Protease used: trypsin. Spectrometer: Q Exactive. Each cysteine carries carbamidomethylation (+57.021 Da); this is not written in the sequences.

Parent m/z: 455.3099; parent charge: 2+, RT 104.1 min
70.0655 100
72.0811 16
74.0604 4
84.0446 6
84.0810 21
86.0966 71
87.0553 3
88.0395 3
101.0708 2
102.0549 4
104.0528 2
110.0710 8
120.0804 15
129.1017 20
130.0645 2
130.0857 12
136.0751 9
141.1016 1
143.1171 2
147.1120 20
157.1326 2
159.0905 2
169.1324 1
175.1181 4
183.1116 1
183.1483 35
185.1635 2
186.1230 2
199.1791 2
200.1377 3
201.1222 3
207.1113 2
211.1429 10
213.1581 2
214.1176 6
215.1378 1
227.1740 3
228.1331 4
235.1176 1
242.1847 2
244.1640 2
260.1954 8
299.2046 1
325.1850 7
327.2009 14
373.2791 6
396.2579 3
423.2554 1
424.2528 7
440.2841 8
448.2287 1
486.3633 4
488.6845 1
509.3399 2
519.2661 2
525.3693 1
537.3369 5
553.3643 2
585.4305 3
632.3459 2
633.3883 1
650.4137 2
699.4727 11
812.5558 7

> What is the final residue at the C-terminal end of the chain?
Lysine [K].

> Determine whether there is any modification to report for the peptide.
Nope.

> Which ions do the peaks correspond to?
147.1120  y1
260.1954  y2
373.2791  y3
486.3633  y4
585.4305  y5
699.4727  y6
812.5558  y7
211.1429  b2
325.1850  b3
424.2528  b4
537.3369  b5
650.4137  b6
129.1017  y1-H2O
130.0857  y1-NH3
242.1847  y2-H2O
633.3883  b6-NH3
183.1483  a2
396.2579  a4
509.3399  a5
185.1635  internal VL-CO
186.1230  internal NV-CO
199.1791  internal LL-CO
200.1377  internal LN-CO
213.1581  internal VL
214.1176  internal NV
227.1740  internal LL
228.1331  internal LN
327.2009  internal LNV
440.2841  internal LNVL
70.0655  immonium P
72.0811  immonium V
84.0810  immonium K-NH3
86.0966  immonium L/I
87.0553  immonium N

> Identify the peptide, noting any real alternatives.
PLNVLLLK (prob. 0.99)

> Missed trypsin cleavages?
Missed cleavages: none.

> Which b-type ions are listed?
b2, b3, b4, b5 and b6.

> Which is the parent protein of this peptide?
Tight junction protein 2a (zona occludens 2) (TJP2, A0A671XIC6), residues 424 to 431.

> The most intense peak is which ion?
You are looking at immonium P at m/z 70.0655, which corresponds to the immonium ion of proline.